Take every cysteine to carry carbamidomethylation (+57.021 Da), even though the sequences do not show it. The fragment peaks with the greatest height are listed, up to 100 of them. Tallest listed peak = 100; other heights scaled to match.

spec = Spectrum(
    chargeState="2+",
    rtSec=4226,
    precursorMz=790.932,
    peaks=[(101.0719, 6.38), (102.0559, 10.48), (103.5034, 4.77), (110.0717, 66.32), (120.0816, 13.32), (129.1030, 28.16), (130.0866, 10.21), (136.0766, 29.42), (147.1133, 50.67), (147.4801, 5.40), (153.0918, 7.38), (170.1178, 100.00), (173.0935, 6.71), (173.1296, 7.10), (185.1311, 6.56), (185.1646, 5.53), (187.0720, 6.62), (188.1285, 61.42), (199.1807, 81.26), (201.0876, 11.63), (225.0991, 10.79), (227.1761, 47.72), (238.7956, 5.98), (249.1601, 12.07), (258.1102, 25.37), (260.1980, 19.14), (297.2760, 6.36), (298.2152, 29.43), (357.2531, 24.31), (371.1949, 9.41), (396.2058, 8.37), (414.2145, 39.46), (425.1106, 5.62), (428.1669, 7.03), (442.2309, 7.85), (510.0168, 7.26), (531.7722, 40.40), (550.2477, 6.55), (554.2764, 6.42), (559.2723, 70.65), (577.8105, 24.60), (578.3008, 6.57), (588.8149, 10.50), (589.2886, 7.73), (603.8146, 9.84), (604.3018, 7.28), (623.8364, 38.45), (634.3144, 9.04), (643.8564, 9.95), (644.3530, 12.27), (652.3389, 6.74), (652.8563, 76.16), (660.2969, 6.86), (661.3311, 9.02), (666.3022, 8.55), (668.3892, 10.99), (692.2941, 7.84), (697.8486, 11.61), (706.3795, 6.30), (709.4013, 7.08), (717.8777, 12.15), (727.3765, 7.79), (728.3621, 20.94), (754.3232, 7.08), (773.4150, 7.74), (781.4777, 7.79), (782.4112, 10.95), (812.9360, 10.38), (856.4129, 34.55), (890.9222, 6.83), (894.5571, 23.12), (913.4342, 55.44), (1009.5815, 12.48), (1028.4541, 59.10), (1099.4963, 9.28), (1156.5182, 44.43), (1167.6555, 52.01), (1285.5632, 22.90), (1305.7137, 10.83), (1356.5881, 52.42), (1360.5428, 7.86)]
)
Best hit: YIHSADIIHRDLK (0.99)
PTMs: none | Chemical formula: C71H113N21O20 | Matched intensity: 32% | Backbone bonds with an ion: 10 of 12 | Protein match: Mitogen-activated protein kinase 14 (MAPK14, Q16539) | Taxon: Homo sapiens | Precursor neutral mass: 1579.849 Da
Fragment ions: 147.1133 -> y1, 260.1980 -> y2, 668.3892 -> y5, 781.4777 -> y6, 894.5571 -> y7, 1009.5815 -> y8, 1167.6555 -> y10, 652.8563 -> y11 2+, 709.4013 -> y12 2+, 414.2145 -> b3, 603.8146 -> b10 2+, 661.3311 -> b11 2+, 717.8777 -> b12 2+, 129.1030 -> y1-H2O, 130.0866 -> y1-NH3, 643.8564 -> y11-H2O 2+, 644.3530 -> y11-NH3 2+, 396.2058 -> b3-H2O, 554.2764 -> b5-H2O, 652.3389 -> b11-H2O 2+, 249.1601 -> a2, 782.4112 -> parent-NH3 2+, 110.0717 -> Imm-H, 136.0766 -> Imm-Y

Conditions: Sample origin: Homo sapiens. The proteins had been digested by trypsin. Ions fragmented via HCD.